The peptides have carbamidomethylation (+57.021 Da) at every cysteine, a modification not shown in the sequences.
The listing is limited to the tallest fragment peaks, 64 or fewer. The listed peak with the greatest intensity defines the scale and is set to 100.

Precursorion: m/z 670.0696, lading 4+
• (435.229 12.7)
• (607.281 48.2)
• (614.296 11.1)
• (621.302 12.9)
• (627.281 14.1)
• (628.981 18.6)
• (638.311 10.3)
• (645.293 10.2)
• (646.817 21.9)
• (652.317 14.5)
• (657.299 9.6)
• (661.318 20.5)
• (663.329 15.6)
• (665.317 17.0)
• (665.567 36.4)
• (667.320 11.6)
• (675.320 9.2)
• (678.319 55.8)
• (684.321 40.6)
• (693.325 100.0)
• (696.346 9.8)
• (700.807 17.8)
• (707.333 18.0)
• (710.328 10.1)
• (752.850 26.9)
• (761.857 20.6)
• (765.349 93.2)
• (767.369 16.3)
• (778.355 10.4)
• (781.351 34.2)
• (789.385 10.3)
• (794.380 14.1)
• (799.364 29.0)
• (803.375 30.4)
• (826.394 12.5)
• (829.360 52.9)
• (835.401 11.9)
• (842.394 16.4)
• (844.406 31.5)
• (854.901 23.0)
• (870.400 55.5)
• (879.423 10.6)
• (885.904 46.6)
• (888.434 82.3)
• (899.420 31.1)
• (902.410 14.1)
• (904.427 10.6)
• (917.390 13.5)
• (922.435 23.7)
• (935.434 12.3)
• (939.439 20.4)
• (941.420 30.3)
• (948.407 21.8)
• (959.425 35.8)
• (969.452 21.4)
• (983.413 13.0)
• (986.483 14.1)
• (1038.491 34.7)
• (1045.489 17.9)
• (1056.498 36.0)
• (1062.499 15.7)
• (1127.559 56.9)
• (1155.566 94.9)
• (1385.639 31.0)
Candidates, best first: {"ERDPETAAVSVHPSEIGHSAGGSGSSR": "confident"}
Modifications: none; Mass error: +0.2 ppm; Share of listed intensity explained: 63%; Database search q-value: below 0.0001; From protein: Programmed cell death protein 2, c-terminal domain-containing protein (BN1205_013450, A0A125YX89); Taxon: Toxoplasma gondii; Measured neutral mass: 2676.249 Da
Explained peaks:
mz,ion
607.281,y7
678.319,y8
765.349,y9
902.410,y10
959.425,y11
1385.639,y15
693.325,y15 2+
761.857,y16 2+
854.901,y18 2+
904.427,y19 2+
627.281,b5
799.364,b7
870.400,b8
969.452,b9
1056.498,b10
1155.566,b11
646.817,b12 2+
803.375,b15 2+
888.434,b17 2+
638.311,b18 3+
667.320,b19 3+
941.420,y11-H2O
684.321,y15-H2O 2+
752.850,y16-H2O 2+
781.351,b7-H2O
1038.491,b10-H2O
794.380,b15-H2O 2+
879.423,b17-H2O 2+
665.567,parent-H2O 4+
621.302,internal PSEIGH

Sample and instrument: Species in the dataset: Homo sapiens and Toxoplasma gondii RH. Conditions of this sample: strain: RH AP2XII-1 mAID / AP2XI-2 mAID; material: infected human foreskin fibroblast cells; genotype: AP2XII-1 and AP2XI-2 conditional double knockdown (auxin-inducible degron); treatment: indole-3-acetic acid (AP2 depletion); time: 48 h; medium: DMEM with 10% fetal bovine serum. Digestion enzyme: trypsin. Run on Q Exactive HF.